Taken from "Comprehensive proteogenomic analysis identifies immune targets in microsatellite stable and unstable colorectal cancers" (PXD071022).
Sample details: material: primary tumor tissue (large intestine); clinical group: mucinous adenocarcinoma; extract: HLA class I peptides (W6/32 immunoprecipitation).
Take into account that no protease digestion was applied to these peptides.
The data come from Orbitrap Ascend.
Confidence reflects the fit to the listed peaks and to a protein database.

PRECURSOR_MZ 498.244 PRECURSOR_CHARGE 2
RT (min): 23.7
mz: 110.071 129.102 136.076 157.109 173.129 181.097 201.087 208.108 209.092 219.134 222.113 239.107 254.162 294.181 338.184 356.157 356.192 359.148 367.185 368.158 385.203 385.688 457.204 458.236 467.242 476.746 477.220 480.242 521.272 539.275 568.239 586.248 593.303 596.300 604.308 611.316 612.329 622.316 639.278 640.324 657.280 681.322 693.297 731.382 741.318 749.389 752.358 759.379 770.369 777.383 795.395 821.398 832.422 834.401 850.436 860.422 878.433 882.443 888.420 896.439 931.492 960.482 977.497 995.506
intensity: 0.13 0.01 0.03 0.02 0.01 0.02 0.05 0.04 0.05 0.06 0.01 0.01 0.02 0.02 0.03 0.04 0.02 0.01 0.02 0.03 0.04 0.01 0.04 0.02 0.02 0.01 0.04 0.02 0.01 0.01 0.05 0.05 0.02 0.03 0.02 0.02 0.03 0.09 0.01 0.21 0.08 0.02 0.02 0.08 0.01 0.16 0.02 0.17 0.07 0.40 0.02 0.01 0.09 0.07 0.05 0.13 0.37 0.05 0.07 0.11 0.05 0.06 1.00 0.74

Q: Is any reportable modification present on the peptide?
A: No, there is none to report.

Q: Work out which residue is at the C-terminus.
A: Alanine, symbol A.

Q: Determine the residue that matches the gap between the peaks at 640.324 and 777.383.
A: The separation is 137.059, consistent with histidine (H) at residue mass 137.059.

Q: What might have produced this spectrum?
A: QPLAETHEA, probability 99%

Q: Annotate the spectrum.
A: immonium H (110.071); y2-H2O+ (201.087); b2-H2O+ (208.108); b2-NH3+ (209.092); y3+ (356.157); internal ETH (368.158); y7++ (385.688); y4+ (457.204); b5-H2O+ (521.272); y5-H2O+ (568.239); y5+ (586.248); b6-H2O+ (622.316); y6-H2O+ (639.278); b6+ (640.324); y6+ (657.280); y7-H2O+ (752.358); b7-H2O+ (759.379); y7+ (770.369); b7+ (777.383); b8-H2O+ (888.420)

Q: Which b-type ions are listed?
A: b6 and b7.

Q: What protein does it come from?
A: Serine/threonine-protein kinase WNK2 (WNK2, Q9Y3S1), residues 1471 to 1479.

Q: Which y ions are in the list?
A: y3, y4, y5, y6 and y7.

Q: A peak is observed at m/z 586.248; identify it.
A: It is y5+ at m/z 586.248: the last 5 residues (ETHEA), charge 1+.